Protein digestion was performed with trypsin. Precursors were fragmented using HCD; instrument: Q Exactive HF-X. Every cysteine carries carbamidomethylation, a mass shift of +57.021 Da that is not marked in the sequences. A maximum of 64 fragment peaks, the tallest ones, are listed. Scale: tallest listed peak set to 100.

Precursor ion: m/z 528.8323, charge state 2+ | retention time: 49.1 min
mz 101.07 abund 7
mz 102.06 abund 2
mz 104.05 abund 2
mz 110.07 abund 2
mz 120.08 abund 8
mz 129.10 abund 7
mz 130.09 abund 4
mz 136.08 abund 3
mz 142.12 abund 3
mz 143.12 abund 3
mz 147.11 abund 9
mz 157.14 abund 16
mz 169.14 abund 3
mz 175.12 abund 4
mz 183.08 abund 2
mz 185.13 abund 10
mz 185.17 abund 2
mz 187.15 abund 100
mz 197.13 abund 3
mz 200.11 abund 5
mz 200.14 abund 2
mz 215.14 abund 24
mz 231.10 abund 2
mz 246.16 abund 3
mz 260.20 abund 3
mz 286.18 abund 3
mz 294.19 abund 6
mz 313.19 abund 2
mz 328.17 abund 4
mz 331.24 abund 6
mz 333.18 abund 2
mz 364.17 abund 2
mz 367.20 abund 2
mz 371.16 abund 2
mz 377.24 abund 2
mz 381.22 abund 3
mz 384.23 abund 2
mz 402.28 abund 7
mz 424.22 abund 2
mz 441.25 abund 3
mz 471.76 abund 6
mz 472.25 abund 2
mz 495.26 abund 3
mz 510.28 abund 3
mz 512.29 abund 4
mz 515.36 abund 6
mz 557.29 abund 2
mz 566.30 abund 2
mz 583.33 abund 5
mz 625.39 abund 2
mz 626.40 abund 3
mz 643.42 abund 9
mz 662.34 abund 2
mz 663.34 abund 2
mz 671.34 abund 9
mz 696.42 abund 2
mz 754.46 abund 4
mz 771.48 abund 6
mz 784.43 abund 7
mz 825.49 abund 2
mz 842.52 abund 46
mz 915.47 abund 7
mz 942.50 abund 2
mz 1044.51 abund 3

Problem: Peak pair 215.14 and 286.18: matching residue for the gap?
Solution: A residue mass of 71.04, that of alanine (A), matches the observed gap of 71.04.

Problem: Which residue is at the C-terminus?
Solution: Lysine, symbol K.

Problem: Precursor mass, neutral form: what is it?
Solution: From (m/z − 1.00728) × 2 we get 1055.650 Da.

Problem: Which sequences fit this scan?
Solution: TIAQQLAALK
ID confidence: almost certain
Runners-up: none close

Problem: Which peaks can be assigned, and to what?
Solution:
imm(Q) 101.07
y1-H2O 129.10
y1-NH3 130.09
y1 147.11
internal IA-CO 157.14
internal IA 185.13
a2 187.15
b2-H2O 197.13
internal AQ 200.11
b2 215.14
y2 260.20
b3 286.18
internal IAQ 313.19
internal AQQ 328.17
y3 331.24
internal QLAA 384.23
y4 402.28
internal IAQQ 441.25
y5 515.36
y6-NH3 626.40
y6 643.42
y7-NH3 754.46
y7 771.48
y8-NH3 825.49
y8 842.52

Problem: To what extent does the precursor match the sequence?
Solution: A theoretical m/z of 528.8242 puts the error at +15.3 ppm.

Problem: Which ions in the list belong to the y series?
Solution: y1, y2, y3, y4, y5, y6, y7 and y8.